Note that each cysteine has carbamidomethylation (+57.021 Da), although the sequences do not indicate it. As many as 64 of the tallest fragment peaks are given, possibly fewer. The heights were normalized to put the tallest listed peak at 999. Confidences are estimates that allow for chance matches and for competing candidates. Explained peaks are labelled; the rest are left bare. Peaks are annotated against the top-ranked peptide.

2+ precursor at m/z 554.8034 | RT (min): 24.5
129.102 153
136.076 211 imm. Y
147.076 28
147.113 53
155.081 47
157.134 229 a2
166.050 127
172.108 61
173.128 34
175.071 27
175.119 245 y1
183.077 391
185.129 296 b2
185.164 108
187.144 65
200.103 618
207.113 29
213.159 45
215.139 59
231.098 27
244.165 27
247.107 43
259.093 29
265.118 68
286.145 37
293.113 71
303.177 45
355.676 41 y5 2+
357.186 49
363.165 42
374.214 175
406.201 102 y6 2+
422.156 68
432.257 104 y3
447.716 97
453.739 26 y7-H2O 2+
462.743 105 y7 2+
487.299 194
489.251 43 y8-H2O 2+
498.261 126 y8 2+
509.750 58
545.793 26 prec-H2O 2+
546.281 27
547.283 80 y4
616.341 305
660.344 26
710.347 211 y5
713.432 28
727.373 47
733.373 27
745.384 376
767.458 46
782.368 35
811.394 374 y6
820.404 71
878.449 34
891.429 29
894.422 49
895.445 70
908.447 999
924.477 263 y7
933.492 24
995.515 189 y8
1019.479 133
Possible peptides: {"IALTYDKER": "almost certain"}
Modified residues: none
Matched intensity: 34%
Cleavages seen: 7 of 8
Precursor neutral mass: 1107.592 Da
Order taken from the database: K7-E8

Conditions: Experimental condition: organism: Metallosphaera javensis and Candidatus Micrarchaeota ARM-1; material: whole cells; treatment: co-culture with symbiont ARM-1. Protease: trypsin. Spectra were recorded on Orbitrap Exploris 480 using HCD fragmentation.